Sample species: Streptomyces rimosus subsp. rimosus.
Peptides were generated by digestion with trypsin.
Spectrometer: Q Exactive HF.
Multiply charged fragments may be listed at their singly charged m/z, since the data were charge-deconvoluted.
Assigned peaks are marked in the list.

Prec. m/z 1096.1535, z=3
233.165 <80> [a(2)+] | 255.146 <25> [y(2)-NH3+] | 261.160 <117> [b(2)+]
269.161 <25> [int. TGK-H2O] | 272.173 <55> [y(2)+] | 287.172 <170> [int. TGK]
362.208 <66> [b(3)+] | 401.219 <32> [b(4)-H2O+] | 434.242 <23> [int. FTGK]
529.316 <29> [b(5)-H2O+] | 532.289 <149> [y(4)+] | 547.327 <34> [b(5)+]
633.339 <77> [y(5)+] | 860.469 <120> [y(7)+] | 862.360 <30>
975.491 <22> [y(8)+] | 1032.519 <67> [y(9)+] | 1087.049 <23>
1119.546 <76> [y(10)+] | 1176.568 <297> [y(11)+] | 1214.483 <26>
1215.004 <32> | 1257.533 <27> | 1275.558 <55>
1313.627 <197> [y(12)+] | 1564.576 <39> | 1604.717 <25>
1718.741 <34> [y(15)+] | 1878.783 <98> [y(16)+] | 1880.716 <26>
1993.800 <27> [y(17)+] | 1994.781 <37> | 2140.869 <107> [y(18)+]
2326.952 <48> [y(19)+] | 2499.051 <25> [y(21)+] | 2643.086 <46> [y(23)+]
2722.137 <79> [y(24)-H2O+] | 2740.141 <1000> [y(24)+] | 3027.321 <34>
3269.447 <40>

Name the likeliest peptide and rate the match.
LFTGKPGSATWFDC[+57.0215]NC[+57.0215]MHGSGDNITPYPR
How sure: high

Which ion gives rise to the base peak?
That's y(24)+ at m/z 2740.141, in other words the last 24 residues (PGSATWFDCNCMHGSGDNITPYPR), charge 1+.